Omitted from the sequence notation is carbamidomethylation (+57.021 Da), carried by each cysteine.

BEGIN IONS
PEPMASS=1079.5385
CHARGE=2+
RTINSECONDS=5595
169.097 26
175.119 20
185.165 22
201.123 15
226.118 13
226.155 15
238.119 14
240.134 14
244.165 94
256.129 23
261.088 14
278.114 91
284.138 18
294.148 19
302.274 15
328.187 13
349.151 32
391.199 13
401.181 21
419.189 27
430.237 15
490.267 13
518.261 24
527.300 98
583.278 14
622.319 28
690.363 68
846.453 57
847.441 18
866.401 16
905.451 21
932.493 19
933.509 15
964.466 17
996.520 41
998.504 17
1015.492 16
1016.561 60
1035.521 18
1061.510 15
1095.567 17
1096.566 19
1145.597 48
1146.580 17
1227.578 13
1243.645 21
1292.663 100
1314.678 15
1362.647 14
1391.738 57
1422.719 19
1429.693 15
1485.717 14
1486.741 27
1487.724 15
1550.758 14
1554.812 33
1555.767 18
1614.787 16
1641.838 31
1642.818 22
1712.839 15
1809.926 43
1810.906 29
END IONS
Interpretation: YNAPASYVFEGIGVYPWPK
Match confidence: almost certain, 99%
Calculated mass: 2157.0571 Da | Protein: Uncharacterized protein (Esi_0103_0021, D8LCE7) | Location: 63-81 | Order not shown by the fragments: Y1-N2, G11-I12, G13-V14, P18-K19
Fragment assignments:
169.097,AP internal
226.155,y2-H2O
238.119,PAS-H2O internal
240.134,APA internal
244.165,y2
256.129,PAS internal
261.088,b2-NH3
278.114,b2
284.138,PW internal
349.151,b3
430.237,y3
518.261,PASYV internal
527.300,y4
690.363,y5
846.453,y7
866.401,b8
905.451,y16^2+
1016.561,y9
1145.597,y10
1292.663,y11
1391.738,y12
1554.812,y13
1641.838,y14
1712.839,y15
1809.926,y16

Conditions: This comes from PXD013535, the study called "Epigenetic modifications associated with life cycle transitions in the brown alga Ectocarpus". The sample material stems from Ectocarpus siliculosus. Sample details: strain: Ec32; material: histones from isolated nuclei; extract: acid-extracted histones, SDS-PAGE gel band, protease digest. Cleavage enzyme: trypsin. For these measurements the instrument was Q Exactive HF-X and fragmentation was done by HCD.